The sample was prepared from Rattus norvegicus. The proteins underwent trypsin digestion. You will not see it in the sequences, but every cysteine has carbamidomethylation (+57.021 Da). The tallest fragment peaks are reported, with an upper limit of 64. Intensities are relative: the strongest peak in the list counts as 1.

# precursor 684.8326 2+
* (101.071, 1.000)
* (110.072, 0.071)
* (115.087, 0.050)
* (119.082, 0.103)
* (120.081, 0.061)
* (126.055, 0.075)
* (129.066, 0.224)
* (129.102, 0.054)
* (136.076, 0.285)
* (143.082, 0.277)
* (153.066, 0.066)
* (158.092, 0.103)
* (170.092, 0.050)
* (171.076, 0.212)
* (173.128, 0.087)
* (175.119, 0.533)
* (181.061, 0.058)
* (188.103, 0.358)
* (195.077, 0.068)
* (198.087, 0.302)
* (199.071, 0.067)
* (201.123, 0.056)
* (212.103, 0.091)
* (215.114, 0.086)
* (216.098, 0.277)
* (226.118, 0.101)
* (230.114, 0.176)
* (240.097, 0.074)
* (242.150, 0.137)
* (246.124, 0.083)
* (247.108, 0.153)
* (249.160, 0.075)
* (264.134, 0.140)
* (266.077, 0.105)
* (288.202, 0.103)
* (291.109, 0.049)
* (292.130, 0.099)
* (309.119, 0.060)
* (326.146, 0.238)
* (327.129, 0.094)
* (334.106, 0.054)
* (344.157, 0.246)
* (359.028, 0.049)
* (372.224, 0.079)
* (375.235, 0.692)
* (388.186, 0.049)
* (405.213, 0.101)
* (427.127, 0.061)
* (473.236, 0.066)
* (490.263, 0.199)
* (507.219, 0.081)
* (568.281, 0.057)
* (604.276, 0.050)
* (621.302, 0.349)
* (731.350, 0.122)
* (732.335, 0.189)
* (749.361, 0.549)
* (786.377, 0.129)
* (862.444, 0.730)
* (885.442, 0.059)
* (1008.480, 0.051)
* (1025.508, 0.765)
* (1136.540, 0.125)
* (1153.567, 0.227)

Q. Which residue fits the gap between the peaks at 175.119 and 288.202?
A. The step is 113.083; leucine or isoleucine (L/I) has residue mass 113.084 and matches it.

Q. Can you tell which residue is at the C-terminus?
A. Arginine, i.e. R.

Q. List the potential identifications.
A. NTQYLQMDSLR
P(correct): 0.99

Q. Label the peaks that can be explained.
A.
mz,ion
101.071,immonium Q
136.076,immonium Y
158.092,y1-NH3
173.128,internal SL-CO
175.119,y1
188.103,a2
198.087,b2-H2O
199.071,b2-NH3
201.123,internal SL
212.103,internal TQ-H2O
216.098,b2
230.114,internal TQ
242.150,internal LQ
264.134,internal QY-CO
288.202,y2
292.130,internal QY
326.146,b3-H2O
327.129,b3-NH3
334.106,internal MDS
344.157,b3
375.235,y3
405.213,internal QYL
473.236,y4-NH3
490.263,y4
507.219,b4
568.281,y9-H2O^2
604.276,y5-NH3
621.302,y5
732.335,y6-NH3
749.361,y6
862.444,y7
1008.480,y8-NH3
1025.508,y8
1136.540,y9-NH3
1153.567,y9

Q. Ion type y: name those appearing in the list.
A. y1, y2, y3, y4, y5, y6, y7, y8 and y9.

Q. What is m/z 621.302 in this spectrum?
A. The ion at m/z 621.302 is y5, corresponding to the last 5 residues (MDSLR), charge 1+.